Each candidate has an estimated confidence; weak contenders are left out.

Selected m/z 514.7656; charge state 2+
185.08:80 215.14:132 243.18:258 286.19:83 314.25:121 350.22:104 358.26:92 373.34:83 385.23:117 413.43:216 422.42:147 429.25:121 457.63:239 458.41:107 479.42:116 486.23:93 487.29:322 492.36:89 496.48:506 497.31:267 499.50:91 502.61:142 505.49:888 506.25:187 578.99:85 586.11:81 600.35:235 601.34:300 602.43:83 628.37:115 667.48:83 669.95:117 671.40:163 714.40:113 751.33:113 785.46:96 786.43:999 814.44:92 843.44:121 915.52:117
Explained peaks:
mz,ion
185.08,y1 +R[Label:13C(6)15N(4)]
286.19,y2 +T
373.34,y3 +S
487.29,y4 +N
600.35,y5 +L
671.40,y6 +A
786.43,y7 +D
915.52,y8 +E
243.18,b2 +IE
358.26,b3 +D
429.25,b4 +A
215.14,a2
628.37,a6
505.49,parent-H2O++
What it could be:
1. IEDALNSTR[Label:13C(6)15N(4)] - confident, 99%
Modified residues: a heavy SILAC label on R9; Precursor mass error: -0.7 ppm; Bond coverage: 8 of 8; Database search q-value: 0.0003; Protein's organism: Staphylococcus aureus; Precursor neutral mass: 1027.517 Da; Order not shown by the fragments: none

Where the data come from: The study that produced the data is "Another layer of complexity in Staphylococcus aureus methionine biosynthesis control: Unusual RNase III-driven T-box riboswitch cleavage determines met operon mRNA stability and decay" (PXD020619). Origin (species): Staphylococcus aureus subsp. aureus str. Newman. Proteolytic enzyme: trypsin. The spectra were recorded with CID fragmentation. Fragments were measured at unit resolution, so match them within 0.5 m/z.